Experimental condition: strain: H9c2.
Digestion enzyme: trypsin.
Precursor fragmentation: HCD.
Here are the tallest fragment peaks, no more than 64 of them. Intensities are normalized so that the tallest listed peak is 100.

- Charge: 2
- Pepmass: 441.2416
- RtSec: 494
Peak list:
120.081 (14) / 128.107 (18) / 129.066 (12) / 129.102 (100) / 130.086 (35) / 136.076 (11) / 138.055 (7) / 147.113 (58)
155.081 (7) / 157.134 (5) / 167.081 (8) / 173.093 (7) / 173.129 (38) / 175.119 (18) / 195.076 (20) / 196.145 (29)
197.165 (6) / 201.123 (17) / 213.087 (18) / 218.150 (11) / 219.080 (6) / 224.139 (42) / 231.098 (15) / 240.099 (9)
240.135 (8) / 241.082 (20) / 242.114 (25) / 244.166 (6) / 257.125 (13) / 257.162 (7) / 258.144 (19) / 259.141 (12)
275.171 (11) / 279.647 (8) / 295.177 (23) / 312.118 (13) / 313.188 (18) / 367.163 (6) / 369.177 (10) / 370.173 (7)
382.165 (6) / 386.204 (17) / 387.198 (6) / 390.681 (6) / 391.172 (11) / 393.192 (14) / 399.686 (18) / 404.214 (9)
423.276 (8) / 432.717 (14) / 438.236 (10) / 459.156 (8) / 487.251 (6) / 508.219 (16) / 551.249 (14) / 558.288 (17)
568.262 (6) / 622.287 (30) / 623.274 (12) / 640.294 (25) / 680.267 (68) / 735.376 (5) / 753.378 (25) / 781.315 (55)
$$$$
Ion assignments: imm(F) at 120.081 | y1-H2O at 129.102 | y1-NH3 at 130.086 | y1 at 147.113 | y4 at 438.236 | y6-H2O at 622.287 | y6 at 640.294 | y7 at 753.378
Interpretation: KLSDGSFK, probability 99%
Modified residues: none
Calculated monoisotopic mass: 880.4654 Da
Precursor mass error: +3.6 ppm
Matched intensity: 26%
Observed mass: 880.469 Da
Another precursor seems to contribute: VTGDDSMR [z=2] - y1 at 175.119 | b2 at 201.123 | b3 at 258.144 | y3 at 393.192 | y4 at 508.219 | y6 at 680.267 | y7 at 781.315